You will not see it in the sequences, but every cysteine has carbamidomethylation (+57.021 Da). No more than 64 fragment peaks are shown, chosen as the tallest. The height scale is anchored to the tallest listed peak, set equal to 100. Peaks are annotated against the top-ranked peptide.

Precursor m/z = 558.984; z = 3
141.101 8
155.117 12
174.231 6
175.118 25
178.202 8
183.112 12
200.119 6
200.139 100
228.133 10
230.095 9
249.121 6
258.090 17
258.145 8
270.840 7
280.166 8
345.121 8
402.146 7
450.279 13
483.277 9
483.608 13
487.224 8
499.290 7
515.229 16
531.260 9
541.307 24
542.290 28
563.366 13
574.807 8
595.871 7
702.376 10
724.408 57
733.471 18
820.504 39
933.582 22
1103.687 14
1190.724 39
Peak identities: 175.12 is y1; 200.14 is a2; 228.13 is b2; 230.10 is PC-CO internal; 258.09 is PC internal; 258.15 is SGL internal; 345.12 is PCS internal; 402.15 is PCSG internal; 450.28 is y3; 483.28 is y13^3+; 483.61 is y13^3+ isotope; 515.23 is PCSGL internal; 563.37 is y4; 595.87 is y11^2+; 724.41 is y13^2+; 733.47 is y6; 820.50 is y7; 933.58 is y8; 1103.69 is y10; 1190.72 is y11
Interpretation: NIPCSGLLSGLIFKR
Match confidence: very high, 99%
Not ruled out: n/a
PTMs: only the fixed ones | Formula: C75H127N21O20S | Monoisotopic mass: 1673.9287 Da | Backbone bonds with an ion: 9 of 14 | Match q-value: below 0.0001 | From protein: Long-chain-fatty-acid--CoA ligase 4 (FAA4, P47912) | Residues: 400-414

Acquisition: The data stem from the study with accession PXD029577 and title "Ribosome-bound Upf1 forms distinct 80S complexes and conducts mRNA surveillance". The sample was sourced from Saccharomyces cerevisiae. RNase I-digested lysates; anti-FLAG immunopurification of ribosomes; sucrose cushion pelleting; short SDS-PAGE, in-gel trypsin digestion; nanoLC C18 reversed-phase, 60 min gradient; data-dependent HCD MS/MS on Orbitrap Fusion Lumos or Q Exactive. Sample details: method: Orbitrap Fusion Lumos, C-terminal FLAG tag dataset. Proteolysis: trypsin.